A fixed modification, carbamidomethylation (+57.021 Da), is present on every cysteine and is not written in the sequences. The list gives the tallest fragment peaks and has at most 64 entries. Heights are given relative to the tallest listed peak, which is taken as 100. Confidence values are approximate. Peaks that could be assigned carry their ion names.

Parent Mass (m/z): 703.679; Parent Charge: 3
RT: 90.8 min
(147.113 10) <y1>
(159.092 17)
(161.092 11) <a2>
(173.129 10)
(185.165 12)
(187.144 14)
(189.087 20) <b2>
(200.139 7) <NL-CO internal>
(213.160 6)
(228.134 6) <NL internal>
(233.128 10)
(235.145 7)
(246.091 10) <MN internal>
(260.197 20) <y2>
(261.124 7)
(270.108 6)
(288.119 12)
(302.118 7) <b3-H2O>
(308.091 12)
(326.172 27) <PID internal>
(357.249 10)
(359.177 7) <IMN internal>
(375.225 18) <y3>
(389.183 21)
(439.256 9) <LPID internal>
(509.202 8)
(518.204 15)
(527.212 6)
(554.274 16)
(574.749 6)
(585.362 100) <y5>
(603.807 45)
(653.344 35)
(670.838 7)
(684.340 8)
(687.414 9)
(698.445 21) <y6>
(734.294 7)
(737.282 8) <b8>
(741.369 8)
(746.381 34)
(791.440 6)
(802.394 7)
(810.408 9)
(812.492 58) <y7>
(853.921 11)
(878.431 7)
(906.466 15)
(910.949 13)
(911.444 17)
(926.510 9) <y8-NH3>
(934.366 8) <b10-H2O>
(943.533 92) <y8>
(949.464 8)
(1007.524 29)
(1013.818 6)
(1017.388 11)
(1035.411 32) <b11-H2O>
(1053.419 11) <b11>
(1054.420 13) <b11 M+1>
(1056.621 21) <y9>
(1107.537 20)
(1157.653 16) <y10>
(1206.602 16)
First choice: TSMGTGSDSQTIMNLPIDLK
Confidence in the match: 99%
Competing matches: nothing close
PTMs: none
Intensity explained: 51%
Bond coverage: 11 of 19
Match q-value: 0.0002
Neutral mass: 2108.015 Da
Order not fixed by the main ion series: T1-S2, M3-D8, S9-Q10, P16-I17

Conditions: Sample conditions: organism: Ixodes scapularis; material: saliva. The proteins underwent trypsin digestion. Note that the instrument was Q Exactive.